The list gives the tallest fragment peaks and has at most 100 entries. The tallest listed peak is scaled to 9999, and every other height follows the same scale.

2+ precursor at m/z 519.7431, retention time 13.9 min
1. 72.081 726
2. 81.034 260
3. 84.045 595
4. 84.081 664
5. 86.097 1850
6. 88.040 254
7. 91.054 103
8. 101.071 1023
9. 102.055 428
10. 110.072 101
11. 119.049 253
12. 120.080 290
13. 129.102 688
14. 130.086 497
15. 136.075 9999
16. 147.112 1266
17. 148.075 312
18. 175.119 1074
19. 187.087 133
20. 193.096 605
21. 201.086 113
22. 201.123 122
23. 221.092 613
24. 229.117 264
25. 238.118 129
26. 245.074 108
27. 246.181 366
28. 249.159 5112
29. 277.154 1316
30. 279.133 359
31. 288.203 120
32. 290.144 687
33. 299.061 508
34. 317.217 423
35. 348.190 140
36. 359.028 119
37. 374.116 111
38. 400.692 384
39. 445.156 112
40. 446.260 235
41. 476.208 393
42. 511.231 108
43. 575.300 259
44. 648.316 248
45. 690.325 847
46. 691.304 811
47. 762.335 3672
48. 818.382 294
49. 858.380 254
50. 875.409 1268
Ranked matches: {"YGQDEEAVK": "99%"}
Mods: none; Monoisotopic mass: 1037.4666 Da; Precursor error: +4.9 ppm; Matched intensity: 55%; Measured neutral mass: 1037.472 Da; Order not shown by the fragments: none
Fragment annotation: Y immonium at 136.075, y8+ at 875.409, y1+ at 147.112, Q immonium at 101.071, y6+ at 690.325, V immonium at 72.081, y1-H2O+ at 129.102, K-NH3 immonium at 84.081, b2+ at 221.092, a2+ at 193.096, E-H2O immonium at 84.045, y1-NH3+ at 130.086, E immonium at 102.055, y3+ at 317.217, y7-H2O++ at 400.692, y2+ at 246.181, y7+ at 818.382, y5+ at 575.300, y8-NH3+ at 858.380, D immonium at 88.040, y4+ at 446.260, internal-EA at 201.086, internal-DEEA at 445.156, internal-DEE at 374.116, precursor-NH3++ at 511.231, internal-DE at 245.074

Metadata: Taxonomy: Homo sapiens. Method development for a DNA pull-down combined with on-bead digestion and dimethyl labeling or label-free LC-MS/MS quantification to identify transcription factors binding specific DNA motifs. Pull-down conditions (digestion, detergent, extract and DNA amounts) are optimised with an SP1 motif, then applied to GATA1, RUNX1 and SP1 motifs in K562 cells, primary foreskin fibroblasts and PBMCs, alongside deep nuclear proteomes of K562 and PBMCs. Sample details: strain: K562; treatment: none (nuclear proteome); extract: nuclear extract, FASP digest; method: label-free, SAX fractionation; fraction: SAX pH 3. Method used for fragmentation: HCD.